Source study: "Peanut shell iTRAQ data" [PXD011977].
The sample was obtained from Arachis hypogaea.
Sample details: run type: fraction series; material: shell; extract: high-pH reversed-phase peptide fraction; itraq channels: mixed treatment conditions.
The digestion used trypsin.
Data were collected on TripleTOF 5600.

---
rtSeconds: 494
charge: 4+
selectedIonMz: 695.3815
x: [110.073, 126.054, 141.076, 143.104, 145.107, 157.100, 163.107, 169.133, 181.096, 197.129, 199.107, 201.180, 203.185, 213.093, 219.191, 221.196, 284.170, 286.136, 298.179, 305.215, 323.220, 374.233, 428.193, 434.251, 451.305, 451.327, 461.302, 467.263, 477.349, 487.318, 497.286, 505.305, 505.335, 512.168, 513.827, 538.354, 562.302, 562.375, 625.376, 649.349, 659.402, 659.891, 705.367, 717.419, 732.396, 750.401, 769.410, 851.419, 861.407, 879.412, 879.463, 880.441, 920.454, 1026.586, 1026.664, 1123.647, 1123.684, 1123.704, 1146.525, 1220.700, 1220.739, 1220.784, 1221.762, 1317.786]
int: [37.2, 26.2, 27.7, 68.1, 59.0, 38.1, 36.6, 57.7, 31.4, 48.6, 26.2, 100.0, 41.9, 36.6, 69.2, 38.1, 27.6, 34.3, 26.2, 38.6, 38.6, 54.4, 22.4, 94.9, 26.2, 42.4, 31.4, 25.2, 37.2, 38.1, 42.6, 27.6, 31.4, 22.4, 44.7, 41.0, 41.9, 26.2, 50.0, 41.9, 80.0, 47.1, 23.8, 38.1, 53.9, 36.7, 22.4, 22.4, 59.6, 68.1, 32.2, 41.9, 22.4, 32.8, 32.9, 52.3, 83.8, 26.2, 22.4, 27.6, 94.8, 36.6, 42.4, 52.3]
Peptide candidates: {"(itraq8)-EQSTEPTSPVTPPPPK(itraq8)PQPR": "probable, 90%"}
Matched intensity: 27%
Bonds covered: 8 of 19
Measured neutral mass: 2777.497 Da
Order not fixed by the main ion series: Q2-S3, E5-T11, P15-K16, P17-R20
Peak labels:
internal PVT: 298.18
intact tag: 305.22
b_1: 434.25
y_4: 497.29
y_6-NH3^2: 505.31
y_6^2: 513.83
b_3: 649.35
y_9^2: 659.40
b_4-H2O: 732.40
b_4: 750.40
y_7: 1123.68
y_8: 1220.74
y_9: 1317.79